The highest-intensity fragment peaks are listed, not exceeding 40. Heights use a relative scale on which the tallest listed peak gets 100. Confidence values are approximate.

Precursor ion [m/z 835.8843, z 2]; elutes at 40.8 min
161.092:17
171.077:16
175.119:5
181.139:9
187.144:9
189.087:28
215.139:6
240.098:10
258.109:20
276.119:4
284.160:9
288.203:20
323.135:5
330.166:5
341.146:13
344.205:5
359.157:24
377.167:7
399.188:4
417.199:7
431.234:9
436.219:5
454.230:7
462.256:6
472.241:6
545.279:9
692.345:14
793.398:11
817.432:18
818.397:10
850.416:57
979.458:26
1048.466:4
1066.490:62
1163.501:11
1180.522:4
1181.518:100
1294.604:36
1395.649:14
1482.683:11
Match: TSSTLDSEGTFNSYR(+6.02) (secure)
Modifications: a heavy SILAC label on R15 | Backbone bonds with an ion: 13 of 14 | Source protein: TBC1 domain family member 5 (TBC1D5, Q92609) | Protein positions: 42-56 | Taxon: Homo sapiens | Stretches of unproven order: T1-S2
Fragment assignments:
161.09 a2
171.08 b2-H2O
181.14 y1
187.14 internal-TL-CO
189.09 b2
215.14 internal-TL
258.11 b3-H2O
276.12 b3
330.17 internal-TLD
344.21 y2
359.16 b4-H2O
377.17 b4
417.20 y7-NH3²⁺
431.23 y3
472.24 b5-H2O
545.28 y4
692.35 y5
793.40 y6
850.42 y7
979.46 y8
1066.49 y9
1163.50 y10-H2O
1181.52 y10
1294.60 y11
1395.65 y12
1482.68 y13

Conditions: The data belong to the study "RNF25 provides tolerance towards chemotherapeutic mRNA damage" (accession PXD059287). Derived from Homo sapiens. The study asks how cells tolerate RNA damage caused by the chemotherapeutic nucleoside analogue azacytidine, and identifies RNF25 as a resistance factor and GCN1/GCN2 as mediators of the integrated stress response. Triple-SILAC-labelled HAP1 cells of different genotypes (control AAVS, RNF25, GCN1 or GCN2 knockout) were treated with cytidine or azacytidine for 4 hours. Labels were pooled, and ubiquitylome (diGly) and phosphoproteome enrichments were analysed. The sample: strain: HAP1; material: cells; dose: 5 µM; time: 4 hours; extract: diGly (ubiquitin remnant) peptide enrichment. Protease: trypsin. Acquisition details: instrument Q Exactive Plus, fragmentation HCD.